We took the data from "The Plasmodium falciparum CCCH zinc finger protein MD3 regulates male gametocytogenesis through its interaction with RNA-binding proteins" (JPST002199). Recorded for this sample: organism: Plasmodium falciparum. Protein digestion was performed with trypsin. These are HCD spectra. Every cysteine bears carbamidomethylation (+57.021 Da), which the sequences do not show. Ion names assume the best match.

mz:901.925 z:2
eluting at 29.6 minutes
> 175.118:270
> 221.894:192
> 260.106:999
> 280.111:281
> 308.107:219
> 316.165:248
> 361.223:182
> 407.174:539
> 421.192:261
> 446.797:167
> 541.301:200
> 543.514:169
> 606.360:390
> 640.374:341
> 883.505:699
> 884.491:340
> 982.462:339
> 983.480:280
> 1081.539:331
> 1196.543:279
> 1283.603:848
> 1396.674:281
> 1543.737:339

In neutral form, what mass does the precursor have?
The calculation (m/z − 1.00728) × 2 returns 1801.835 Da.

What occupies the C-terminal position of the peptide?
Lysine (K).

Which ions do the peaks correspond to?
y5 (606.360); y8 +CSE (982.462); y9 +V (1081.539); y10 +D (1196.543); y11 +S (1283.603); y12 +L (1396.674); y13 +F (1543.737); b2 +VC (260.106); b3 +F (407.174); internal CF-CO (280.111); internal CF (308.107); internal CFL (421.192)

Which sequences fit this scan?
VCFLSDVCSEPAYKK
Chance of being right: 99%

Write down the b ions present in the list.
b2 and b3.

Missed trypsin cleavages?
1, on the C-terminal side of K14.

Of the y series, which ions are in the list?
y5, y8, y9, y10, y11, y12 and y13.